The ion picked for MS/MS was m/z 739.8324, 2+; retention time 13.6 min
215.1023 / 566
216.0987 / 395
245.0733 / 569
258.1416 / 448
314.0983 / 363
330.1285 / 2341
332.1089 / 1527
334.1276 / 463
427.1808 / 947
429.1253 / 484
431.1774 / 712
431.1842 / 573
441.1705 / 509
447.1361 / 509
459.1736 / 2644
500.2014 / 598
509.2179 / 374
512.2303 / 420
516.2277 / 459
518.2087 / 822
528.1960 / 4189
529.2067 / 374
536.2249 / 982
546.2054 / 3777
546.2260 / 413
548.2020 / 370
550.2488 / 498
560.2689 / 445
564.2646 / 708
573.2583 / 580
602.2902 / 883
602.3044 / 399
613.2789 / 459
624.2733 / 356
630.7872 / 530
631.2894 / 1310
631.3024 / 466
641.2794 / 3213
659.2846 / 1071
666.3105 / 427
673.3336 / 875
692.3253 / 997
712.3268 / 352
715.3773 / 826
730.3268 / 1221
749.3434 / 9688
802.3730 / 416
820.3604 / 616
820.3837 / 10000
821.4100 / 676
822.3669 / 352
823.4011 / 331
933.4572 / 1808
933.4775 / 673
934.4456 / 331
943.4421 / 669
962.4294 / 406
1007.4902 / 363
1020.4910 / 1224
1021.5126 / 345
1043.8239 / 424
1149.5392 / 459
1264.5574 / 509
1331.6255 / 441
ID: DVDESIAGRTTDAE
Estimated confidence: 99%
PTMs: none | Bonds covered: 11 of 13 | From protein: Prothrombin (F2, P19221) | Protein's organism: Mus musculus | Neutral mass: 1477.650 Da
Assigned peaks: 334.1276 -> y3+ +DAE; 536.2249 -> y5+ +TT; 692.3253 -> y6+ +R; 749.3434 -> y7+ +G; 820.3837 -> y8+ +A; 933.4572 -> y9+ +I; 1020.4910 -> y10+ +S; 1149.5392 -> y11+ +E; 1264.5574 -> y12+ +D; 215.1023 -> b2+ +DV; 330.1285 -> b3+ +D; 459.1736 -> b4+ +E; 546.2054 -> b5+ +S; 659.2846 -> b6+ +I; 730.3268 -> b7+ +A; 943.4421 -> b9+ +GR; 630.7872 -> b12++ +TTD; 1331.6255 -> b13+ +A; 666.3105 -> b13++; 518.2087 -> y5-H2O+; 802.3730 -> y8-H2O+; 624.2733 -> y12-NH3++; 528.1960 -> b5-H2O+; 641.2794 -> b6-H2O+; 712.3268 -> b7-H2O+; 564.2646 -> b11-H2O++; 431.1774 -> a4+; 314.0983 -> internal-DES-H2O; 332.1089 -> internal-DES

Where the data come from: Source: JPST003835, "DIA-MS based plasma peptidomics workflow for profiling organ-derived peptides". Sample organism: Mus musculus. Recorded for this sample: material: plasma; extract: endogenous peptide extract. There was no protease digestion in this experiment. The peptides were measured on timsTOF HT.